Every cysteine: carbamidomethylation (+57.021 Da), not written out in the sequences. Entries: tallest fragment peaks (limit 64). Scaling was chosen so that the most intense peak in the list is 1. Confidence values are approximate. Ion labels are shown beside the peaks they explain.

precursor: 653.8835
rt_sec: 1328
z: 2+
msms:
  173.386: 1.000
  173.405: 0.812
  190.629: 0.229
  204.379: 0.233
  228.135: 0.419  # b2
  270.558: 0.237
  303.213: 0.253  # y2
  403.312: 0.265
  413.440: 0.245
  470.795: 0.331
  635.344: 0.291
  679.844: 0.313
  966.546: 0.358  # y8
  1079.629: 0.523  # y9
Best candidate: VQLAQLVHDKR
Chance of being right: 90%
Modifications: none; Error: +0.6 ppm; Explained intensity: 28%; Backbone bonds with an ion: 3 of 10; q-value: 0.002; Organism: Ferrimicrobium acidiphilum; Neutral mass: 1305.752 Da

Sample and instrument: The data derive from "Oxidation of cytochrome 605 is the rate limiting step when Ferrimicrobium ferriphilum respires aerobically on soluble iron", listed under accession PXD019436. The sample originates from Ferrimicrobium acidiphilum DSM 19497. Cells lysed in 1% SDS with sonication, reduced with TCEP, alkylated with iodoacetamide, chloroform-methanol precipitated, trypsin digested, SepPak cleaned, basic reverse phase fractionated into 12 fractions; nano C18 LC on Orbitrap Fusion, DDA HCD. Sample details: run type: fraction series; strain: DSM 19497; material: cells; fraction: basic reverse phase fraction 10. The protease used was trypsin. How were the spectra acquired? On Orbitrap Fusion, using HCD.